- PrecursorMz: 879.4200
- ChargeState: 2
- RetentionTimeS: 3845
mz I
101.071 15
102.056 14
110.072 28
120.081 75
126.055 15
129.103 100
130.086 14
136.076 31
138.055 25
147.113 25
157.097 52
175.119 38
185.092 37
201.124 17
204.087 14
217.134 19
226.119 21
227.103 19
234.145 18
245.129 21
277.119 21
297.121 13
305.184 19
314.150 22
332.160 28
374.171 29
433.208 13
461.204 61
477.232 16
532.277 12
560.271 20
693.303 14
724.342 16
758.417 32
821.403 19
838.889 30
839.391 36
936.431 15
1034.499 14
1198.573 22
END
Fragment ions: immonium E = 102.056; immonium F = 120.081; y1-H2O = 129.103; y1-NH3 = 130.086; immonium Y = 136.076; y1 = 147.113; a2 = 157.097; b2 = 185.092; PF-CO internal = 217.134; y2 = 234.145; PF internal = 245.129; FE internal = 277.119; y3 = 305.184; b3-H2O = 314.150; b3 = 332.160; PFE internal = 374.171; a4 = 433.208; b4 = 461.204; y5 = 477.232; a5 = 532.277; b5 = 560.271; y7 = 693.303; y8 = 821.403; y9 = 936.431; y11 = 1198.573
Interpretation: SPFEVYVDKSQ(deam)GDASK, 0.99
PTMs: deamidation on Q11
Chemical formula: C77H116N18O29
Precursor mass error: +5.6 ppm
Backbone bonds with an ion: 11 of 15
Protein's organism: Homo sapiens
Precursor neutral mass: 1756.825 Da

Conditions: This one is from Homo sapiens. The sample: material: peripheral blood mononuclear cells; treatment: inflammatory stimulation plus dexamethasone; extract: nuclear proteins; method: Q Exactive LC-MS/MS. The digestion used trypsin. Method used for fragmentation: HCD.